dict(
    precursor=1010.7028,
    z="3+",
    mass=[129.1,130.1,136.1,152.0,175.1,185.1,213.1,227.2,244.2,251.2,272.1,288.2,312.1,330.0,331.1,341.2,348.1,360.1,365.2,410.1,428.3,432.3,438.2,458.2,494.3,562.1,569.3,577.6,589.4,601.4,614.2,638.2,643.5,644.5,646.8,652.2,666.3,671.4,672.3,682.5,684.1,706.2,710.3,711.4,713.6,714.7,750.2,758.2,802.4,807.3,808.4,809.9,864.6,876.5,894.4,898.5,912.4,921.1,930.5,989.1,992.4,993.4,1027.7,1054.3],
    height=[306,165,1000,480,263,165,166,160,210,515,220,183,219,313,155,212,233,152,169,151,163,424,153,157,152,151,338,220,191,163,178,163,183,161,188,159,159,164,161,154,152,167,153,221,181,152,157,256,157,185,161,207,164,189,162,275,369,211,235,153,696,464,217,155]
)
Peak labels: no assignments
First choice: no reliable match

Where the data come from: Sample origin: Mus musculus. MS instrument: Orbitrap Fusion Lumos. Fragment m/z values are accurate only to about 0.5.